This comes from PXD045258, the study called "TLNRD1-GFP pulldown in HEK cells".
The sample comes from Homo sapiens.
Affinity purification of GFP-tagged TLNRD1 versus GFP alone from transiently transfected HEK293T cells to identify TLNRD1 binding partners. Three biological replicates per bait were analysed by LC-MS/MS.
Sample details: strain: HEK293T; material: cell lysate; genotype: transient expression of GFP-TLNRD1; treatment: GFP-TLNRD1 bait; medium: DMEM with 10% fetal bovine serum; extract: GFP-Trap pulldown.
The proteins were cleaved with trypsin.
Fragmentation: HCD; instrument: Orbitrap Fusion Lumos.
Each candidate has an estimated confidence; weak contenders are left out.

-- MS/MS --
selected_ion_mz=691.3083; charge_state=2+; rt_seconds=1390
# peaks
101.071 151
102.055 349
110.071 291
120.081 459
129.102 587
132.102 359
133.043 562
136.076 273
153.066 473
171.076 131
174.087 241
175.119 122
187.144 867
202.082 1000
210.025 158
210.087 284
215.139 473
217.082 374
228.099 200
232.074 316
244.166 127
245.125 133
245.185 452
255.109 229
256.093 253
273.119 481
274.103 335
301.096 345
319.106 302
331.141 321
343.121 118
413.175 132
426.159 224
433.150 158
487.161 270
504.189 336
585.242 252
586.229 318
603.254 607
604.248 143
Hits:
#1 NSAC[Carbamidomethyl]AVSEGC[Carbamidomethyl]TLL, probability 99%
Elemental formula: C54H92N16O22S2; Share of listed intensity explained: 55%; Taxon: Homo sapiens; Measured neutral mass: 1380.602 Da; Specificity: one end was not made by the enzyme; Residues the ladder does not order: N1-S2, S7-T11
Fragment matches: 102.055 [immonium E]; 132.102 [y1]; 133.043 [immonium C(cam)]; 174.087 [a2]; 202.082 [b2]; 245.125 [a3]; 245.185 [y2]; 255.109 [b3-H2O]; 256.093 [b3-NH3]; 273.119 [b3]; 274.103 [internal-SEG]; 301.096 [internal-SAC[Carbamidomethyl]-H2O]; 319.106 [internal-SAC[Carbamidomethyl]]; 331.141 [internal-C[Carbamidomethyl]AV]; 433.150 [b4]; 487.161 [b5-NH3]; 504.189 [b5]; 585.242 [b6-H2O]; 586.229 [b6-NH3]; 603.254 [b6]